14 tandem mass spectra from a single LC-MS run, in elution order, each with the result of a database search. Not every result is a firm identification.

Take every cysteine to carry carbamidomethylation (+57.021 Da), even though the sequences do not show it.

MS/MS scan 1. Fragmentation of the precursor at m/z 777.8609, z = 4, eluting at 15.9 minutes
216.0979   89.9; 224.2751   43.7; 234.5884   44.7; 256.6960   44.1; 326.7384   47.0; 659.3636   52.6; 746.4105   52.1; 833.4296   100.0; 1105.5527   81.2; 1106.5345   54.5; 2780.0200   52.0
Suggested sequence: TNEANKANETNETNETIENSASSPTEGKK
Posterior probability: 60%
Annotation: 659.3636 (y6), 746.4105 (y7), 833.4296 (y8), 1105.5527 (y11), 216.0979 (b2)

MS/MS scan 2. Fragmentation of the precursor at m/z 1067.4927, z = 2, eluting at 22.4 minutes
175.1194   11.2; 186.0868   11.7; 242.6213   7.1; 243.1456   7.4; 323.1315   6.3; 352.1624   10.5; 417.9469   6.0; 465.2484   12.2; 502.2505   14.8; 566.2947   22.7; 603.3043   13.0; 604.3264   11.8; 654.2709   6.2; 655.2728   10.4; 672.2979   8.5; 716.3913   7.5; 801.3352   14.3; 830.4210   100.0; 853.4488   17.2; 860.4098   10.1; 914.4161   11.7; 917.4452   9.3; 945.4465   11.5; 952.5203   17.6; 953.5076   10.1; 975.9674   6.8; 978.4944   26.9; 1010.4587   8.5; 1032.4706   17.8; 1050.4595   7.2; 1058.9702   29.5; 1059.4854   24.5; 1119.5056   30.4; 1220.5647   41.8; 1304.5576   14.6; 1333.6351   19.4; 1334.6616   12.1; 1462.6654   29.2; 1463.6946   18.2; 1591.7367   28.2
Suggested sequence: NADNKEELTSSDPEGQIMR
Posterior probability: 99%
Formula: C85H140N26O36S; Precursor mass error: +3.0 ppm; Backbone bonds with an ion: 14 of 18
Annotation: 175.1194 (y1), 604.3264 (y5), 830.4210 (y7), 945.4465 (y8), 1032.4706 (y9), 1119.5056 (y10), 1220.5647 (y11), 1333.6351 (y12), 1462.6654 (y13), 1591.7367 (y14), 860.4098 (y15^2), 917.4452 (y16^2), 1010.4587 (y18^2), 186.0868 (b2), 672.2979 (b6), 801.3352 (b7), 914.4161 (b8), 1304.5576 (b12), 655.2728 (b6-NH3), 1058.9702 (precursor-NH3^2), 243.1456 (internal-NK)

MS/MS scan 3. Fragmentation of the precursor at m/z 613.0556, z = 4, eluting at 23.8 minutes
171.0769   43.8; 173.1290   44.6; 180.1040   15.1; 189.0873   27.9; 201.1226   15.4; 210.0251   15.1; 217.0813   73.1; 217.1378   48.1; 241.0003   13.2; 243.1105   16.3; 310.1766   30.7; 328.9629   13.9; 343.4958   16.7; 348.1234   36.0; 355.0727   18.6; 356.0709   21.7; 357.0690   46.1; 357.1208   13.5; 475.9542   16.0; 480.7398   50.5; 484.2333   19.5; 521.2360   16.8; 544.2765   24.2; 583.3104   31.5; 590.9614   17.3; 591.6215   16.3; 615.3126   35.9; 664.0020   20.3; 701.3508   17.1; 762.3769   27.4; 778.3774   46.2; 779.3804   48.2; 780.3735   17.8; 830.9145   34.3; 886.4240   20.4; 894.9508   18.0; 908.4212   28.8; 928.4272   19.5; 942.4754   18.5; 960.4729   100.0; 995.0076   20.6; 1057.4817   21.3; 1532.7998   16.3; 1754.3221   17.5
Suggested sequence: TDMLSLQNEESKIPNDKSANSK
Posterior probability: 45%
Lower-ranked matches: TDMLSIQNEESKIPNDKSANSK (45%)
Annotation for the leading candidate: 960.4729 (y9), 480.7398 (y9^2), 830.9145 (y15^2), 894.9508 (y16^2), 995.0076 (y18^2), 217.0813 (b2), 348.1234 (b3), 908.4212 (b16^2), 701.3508 (b19^3), 942.4754 (y9-H2O), 886.4240 (y16-NH3^2), 189.0873 (a2)
Another precursor seems to contribute: KPEEVTNEEYASFYK, 3+, precursor 611.96. Ions: 310.1766 (y2), 544.2765 (y4), 583.3104 (b5), 615.3126 (y5), 778.3774 (y6)

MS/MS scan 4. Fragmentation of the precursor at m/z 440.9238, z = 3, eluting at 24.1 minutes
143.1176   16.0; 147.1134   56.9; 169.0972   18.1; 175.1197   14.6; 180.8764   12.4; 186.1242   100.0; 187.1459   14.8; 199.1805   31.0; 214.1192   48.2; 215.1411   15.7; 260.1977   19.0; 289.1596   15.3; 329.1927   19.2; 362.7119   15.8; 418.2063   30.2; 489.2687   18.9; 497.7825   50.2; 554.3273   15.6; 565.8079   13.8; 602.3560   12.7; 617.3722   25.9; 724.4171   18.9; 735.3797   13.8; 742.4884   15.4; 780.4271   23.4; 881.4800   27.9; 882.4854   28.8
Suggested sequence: NVILTYKDNLK
Posterior probability: 99%
Formula: C60H101N15O18; Precursor mass error: +3.5 ppm; Backbone bonds with an ion: 7 of 10
Annotation: 147.1134 (y1), 260.1977 (y2), 489.2687 (y4), 780.4271 (y6), 881.4800 (y7), 497.7825 (y8^2), 554.3273 (y9^2), 214.1192 (b2), 186.1242 (a2), 187.1459 (internal-LT-CO), 215.1411 (internal-LT), 882.4854 (y7 13C)

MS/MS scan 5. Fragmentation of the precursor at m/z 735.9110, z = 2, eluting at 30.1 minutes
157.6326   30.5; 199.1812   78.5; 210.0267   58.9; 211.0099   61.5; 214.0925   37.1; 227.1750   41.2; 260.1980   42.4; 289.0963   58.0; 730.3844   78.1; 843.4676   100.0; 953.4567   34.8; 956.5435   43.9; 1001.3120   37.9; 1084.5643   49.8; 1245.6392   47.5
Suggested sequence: ILCQLLNNQNLK
Posterior probability: 90%
Formula: C63H111N19O19S; Precursor mass error: +3.4 ppm; Backbone bonds with an ion: 5 of 11
Annotation: 260.1980 (y2), 730.3844 (y6), 843.4676 (y7), 956.5435 (y8), 227.1750 (b2), 199.1812 (a2), 289.0963 (internal-CQ)

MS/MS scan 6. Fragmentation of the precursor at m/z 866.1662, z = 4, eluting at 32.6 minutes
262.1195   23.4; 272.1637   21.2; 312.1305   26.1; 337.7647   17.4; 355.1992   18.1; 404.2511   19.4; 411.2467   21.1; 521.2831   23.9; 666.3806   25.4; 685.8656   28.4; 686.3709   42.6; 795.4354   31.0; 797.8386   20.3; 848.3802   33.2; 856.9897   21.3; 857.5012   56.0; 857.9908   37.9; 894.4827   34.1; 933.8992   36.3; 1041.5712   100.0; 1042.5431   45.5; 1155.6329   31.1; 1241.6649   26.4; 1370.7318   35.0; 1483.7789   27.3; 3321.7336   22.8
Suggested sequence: TGITEDNYNDRLNDEDINQSIFVEYVKEK
Posterior probability: 90%
Formula: C149H229N39O56; Precursor mass error: +2.5 ppm; Backbone bonds with an ion: 8 of 28
Annotation: 404.2511 (y3), 666.3806 (y5), 795.4354 (y6), 894.4827 (y7), 1041.5712 (y8), 521.2831 (y8^2), 1241.6649 (y10), 1483.7789 (y12), 272.1637 (b3), 355.1992 (b4-H2O)

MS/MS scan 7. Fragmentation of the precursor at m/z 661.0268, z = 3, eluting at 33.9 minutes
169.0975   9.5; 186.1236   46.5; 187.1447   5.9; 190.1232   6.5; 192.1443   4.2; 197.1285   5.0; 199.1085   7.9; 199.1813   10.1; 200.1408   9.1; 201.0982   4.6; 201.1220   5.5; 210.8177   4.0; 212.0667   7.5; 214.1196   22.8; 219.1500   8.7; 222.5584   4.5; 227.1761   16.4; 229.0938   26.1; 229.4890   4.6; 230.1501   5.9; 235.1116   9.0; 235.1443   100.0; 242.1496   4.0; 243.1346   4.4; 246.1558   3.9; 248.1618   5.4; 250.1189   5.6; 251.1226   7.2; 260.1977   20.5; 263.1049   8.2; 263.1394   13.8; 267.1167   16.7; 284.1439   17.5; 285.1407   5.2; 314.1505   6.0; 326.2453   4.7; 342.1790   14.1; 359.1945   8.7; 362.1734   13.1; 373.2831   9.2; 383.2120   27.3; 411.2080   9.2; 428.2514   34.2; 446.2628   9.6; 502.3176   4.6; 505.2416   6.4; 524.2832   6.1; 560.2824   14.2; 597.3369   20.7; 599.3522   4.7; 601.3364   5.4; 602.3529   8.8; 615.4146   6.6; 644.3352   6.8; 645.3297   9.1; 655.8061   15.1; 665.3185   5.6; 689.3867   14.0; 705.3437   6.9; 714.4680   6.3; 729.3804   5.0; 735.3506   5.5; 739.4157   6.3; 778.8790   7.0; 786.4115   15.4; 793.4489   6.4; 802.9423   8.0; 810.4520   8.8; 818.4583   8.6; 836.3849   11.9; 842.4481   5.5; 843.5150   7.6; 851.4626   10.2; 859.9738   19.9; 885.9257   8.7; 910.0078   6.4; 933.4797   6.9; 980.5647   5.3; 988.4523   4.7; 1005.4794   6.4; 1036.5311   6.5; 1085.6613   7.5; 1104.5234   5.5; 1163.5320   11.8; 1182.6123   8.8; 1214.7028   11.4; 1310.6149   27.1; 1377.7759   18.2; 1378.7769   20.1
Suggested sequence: YVNNIYENKEVLEILK
Posterior probability: 99%
Formula: C91H145N21O28; Precursor mass error: +0.9 ppm; Backbone bonds with an ion: 11 of 15
Annotation: 260.1977 (y2), 373.2831 (y3), 187.1447 (y3^2), 502.3176 (y4), 615.4146 (y5), 714.4680 (y6), 843.5150 (y7), 1085.6613 (y9), 1214.7028 (y10), 1377.7759 (y11), 689.3867 (y11^2), 802.9423 (y13^2), 859.9738 (y14^2), 263.1394 (b2), 851.4626 (y14-NH3^2), 235.1443 (a2), 342.1790 (internal-NNI), 505.2416 (internal-NNIY), 1378.7769 (y11 13C)

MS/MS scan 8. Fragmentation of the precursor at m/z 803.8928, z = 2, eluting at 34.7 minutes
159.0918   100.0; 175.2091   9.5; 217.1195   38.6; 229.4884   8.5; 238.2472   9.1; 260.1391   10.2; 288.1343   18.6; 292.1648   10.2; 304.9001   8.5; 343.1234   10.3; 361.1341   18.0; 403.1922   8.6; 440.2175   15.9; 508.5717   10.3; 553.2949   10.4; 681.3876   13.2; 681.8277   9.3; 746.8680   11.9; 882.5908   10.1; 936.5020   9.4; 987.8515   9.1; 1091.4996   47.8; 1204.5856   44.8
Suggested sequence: SDSAYKPDLNIWTP
Posterior probability: 90%
Formula: C73H107N17O24; Precursor mass error: +2.2 ppm; Backbone bonds with an ion: 4 of 13
Annotation: 217.1195 (y2), 403.1922 (y3), 361.1341 (b4), 1091.4996 (b10), 1204.5856 (b11), 343.1234 (b4-H2O), 260.1391 (internal-WT-CO), 288.1343 (internal-WT), 292.1648 (internal-YK), 553.2949 (internal-PDLNI), 159.0918 (Imm-W)

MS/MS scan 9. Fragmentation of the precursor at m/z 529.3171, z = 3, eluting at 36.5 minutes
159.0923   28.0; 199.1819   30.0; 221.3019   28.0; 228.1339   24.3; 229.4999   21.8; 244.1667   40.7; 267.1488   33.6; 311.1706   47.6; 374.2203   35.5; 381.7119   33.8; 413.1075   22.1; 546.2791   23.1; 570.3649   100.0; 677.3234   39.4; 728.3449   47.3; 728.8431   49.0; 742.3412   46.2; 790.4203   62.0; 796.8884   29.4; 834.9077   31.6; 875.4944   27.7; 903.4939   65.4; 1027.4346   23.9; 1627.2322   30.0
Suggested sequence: YEIRDIILPVNIK
Posterior probability: 90%
Formula: C74H124N18O20; Precursor mass error: +3.5 ppm; Backbone bonds with an ion: 4 of 12
Annotation: 570.3649 (y5), 677.3234 (b5), 790.4203 (b6), 903.4939 (b7), 875.4944 (a7), 311.1706 (internal-PVN)

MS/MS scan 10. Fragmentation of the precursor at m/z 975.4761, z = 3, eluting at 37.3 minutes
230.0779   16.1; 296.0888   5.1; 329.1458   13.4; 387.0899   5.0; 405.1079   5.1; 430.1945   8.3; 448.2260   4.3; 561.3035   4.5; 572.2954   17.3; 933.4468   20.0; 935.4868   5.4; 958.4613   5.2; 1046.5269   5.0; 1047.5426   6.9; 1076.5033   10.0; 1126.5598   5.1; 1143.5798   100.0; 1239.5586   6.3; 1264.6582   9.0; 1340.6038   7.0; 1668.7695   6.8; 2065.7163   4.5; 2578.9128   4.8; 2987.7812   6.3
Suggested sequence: NDVTYTKLDTIECDIPINEELSWR
Posterior probability: 90%
Formula: C127H198N32O45S; Precursor mass error: +5.3 ppm; Backbone bonds with an ion: 10 of 23
Annotation: 448.2260 (y3), 933.4468 (y7), 1046.5269 (y8), 1143.5798 (y9), 572.2954 (y9^2), 230.0779 (b2), 329.1458 (b3), 430.1945 (b4), 935.4868 (b8), 1264.6582 (b11), 1668.7695 (b14), 1126.5598 (y9-NH3), 405.1079 (internal-ECD)

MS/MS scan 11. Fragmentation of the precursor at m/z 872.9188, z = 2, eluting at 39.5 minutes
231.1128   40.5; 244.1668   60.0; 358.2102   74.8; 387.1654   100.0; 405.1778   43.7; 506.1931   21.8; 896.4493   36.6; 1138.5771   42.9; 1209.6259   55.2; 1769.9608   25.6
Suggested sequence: EFQMAEIEYFVNPK
Posterior probability: 90%
Formula: C81H117N17O24S; Precursor mass error: +3.0 ppm; Backbone bonds with an ion: 6 of 13
Annotation: 244.1668 (y2), 358.2102 (y3), 896.4493 (y7), 1138.5771 (y9), 1209.6259 (y10), 405.1778 (b3), 387.1654 (b3-H2O)

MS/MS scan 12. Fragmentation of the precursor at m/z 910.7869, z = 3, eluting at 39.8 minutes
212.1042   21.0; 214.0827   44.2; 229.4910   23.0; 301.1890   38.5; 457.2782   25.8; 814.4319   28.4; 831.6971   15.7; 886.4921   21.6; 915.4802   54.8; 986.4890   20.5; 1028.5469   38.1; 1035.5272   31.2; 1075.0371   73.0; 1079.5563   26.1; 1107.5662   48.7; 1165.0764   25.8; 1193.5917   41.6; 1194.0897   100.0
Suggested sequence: GSSLGDGSGAGDRVMNQLLTEIDGVGPK
Posterior probability: 90%
Formula: C112H188N34O43S; Precursor mass error: +3.6 ppm; Backbone bonds with an ion: 8 of 27
Annotation: 301.1890 (y3), 457.2782 (y5), 814.4319 (y8), 915.4802 (y9), 1035.5272 (y20^2), 1107.5662 (y22^2), 1165.0764 (y23^2), 1193.5917 (y24^2), 214.0827 (b3-H2O), 1194.0897 (y24^2 13C)

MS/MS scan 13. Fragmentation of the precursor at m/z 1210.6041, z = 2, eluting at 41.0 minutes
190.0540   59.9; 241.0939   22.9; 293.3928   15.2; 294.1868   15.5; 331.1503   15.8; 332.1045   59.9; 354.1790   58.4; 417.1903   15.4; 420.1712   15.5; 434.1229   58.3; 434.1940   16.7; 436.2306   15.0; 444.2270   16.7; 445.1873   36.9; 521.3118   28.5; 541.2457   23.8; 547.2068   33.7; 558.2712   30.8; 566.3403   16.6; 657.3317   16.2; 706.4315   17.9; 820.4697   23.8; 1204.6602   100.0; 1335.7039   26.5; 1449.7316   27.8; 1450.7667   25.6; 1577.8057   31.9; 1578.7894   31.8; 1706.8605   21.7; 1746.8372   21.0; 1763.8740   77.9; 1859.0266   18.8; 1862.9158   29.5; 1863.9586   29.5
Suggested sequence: NGCILVGEGANMPSTVDAINLFK
Posterior probability: 99%
Formula: C104H170N28O34S2; Precursor mass error: +2.5 ppm; Backbone bonds with an ion: 12 of 22
Annotation: 294.1868 (y2), 521.3118 (y4), 820.4697 (y7), 1204.6602 (y11), 1335.7039 (y12), 1449.7316 (y13), 1577.8057 (y15), 1706.8605 (y16), 1763.8740 (y17), 1862.9158 (y18), 332.1045 (b3), 445.1873 (b4), 558.2712 (b5), 657.3317 (b6), 1746.8372 (y17-NH3), 541.2457 (b5-NH3), 417.1903 (a4), 444.2270 (internal-GCIL)

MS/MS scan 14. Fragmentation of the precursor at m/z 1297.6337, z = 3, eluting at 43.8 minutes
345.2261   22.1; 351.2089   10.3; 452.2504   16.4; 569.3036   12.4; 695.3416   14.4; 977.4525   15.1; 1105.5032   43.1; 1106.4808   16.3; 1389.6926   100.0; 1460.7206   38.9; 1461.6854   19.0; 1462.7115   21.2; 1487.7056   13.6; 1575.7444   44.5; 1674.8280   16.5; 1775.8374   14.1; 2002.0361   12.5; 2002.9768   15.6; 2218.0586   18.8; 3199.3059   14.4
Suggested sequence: MPEKAEQYQPLTASVSLQNSLDAPMEDCVISILGR
Posterior probability: 90%
Formula: C166H272N44O57S3; Precursor mass error: -2.8 ppm; Backbone bonds with an ion: 9 of 34
Annotation: 345.2261 (y3), 1389.6926 (y12), 695.3416 (y12^2), 1460.7206 (y13), 1575.7444 (y14), 1775.8374 (y16), 2218.0586 (y20), 977.4525 (b8), 1105.5032 (b9), 1487.7056 (b13)

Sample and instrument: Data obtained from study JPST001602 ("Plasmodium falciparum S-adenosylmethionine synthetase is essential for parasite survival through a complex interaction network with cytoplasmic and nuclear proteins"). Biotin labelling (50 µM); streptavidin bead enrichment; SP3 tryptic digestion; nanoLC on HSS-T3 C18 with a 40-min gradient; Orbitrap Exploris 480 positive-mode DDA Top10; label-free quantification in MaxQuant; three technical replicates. The digest was prepared with trypsin. Fragmentation mode: HCD.